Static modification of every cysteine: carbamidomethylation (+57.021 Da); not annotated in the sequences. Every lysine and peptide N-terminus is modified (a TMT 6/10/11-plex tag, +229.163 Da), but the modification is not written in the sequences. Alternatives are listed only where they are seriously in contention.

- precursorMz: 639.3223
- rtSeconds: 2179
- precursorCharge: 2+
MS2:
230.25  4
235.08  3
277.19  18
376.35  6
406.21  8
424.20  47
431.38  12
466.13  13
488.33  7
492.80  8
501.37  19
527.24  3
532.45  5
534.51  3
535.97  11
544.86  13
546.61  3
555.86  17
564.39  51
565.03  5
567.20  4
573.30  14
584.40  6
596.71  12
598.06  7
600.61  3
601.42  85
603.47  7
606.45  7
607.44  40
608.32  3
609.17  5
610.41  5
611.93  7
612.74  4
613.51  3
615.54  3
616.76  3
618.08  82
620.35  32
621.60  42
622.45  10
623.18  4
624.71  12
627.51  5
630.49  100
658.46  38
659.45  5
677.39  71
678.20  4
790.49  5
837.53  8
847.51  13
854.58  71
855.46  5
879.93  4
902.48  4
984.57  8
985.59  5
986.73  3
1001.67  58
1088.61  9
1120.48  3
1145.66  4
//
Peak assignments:
277.19,y3
424.20,y4
620.35,y6
677.39,y7
790.49,y8
847.51,y9
431.38,b2
488.33,b3
601.42,b4
658.46,b5
854.58,b7
1001.67,b8
1088.61,b9
1145.66,b10
406.21,y4-H2O
584.40,b4-NH3
837.53,b7-NH3
984.57,b8-NH3
630.49,precursor-H2O++
678.20,y7 M+1
855.46,b7 M+1
985.59,b8-NH3 M+1
Best candidate: SNGLGPVM(+15.99)SGN
Estimated probability: 99%
Mods: oxidation on M8; Formula: C49[13C]4H89N14[15N]O19S; Source protein: Bifunctional phosphoribosylaminoimidazole carboxylase/phosphoribosylaminoimidazole succinocarboxamide synthetase (PAICS, P22234); Protein positions: 332-342; Taxon: Homo sapiens; Specificity: one end was not made by the enzyme

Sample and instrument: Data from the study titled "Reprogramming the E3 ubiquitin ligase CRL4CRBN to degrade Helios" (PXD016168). Sample origin: Homo sapiens. Sample details: run type: fraction series; strain: Jurkat; material: cells; health: T-cell acute lymphoblastic leukemia cell line; time: 4 hours; tmt channels: vehicle (DMSO) x3, ALV1 1 µM, ALV2 1 µM; fraction: 20. Protein cleavage by trypsin. Note that the data were acquired on Orbitrap Fusion Lumos with CID fragmentation. Fragment tolerance: 0.5 m/z.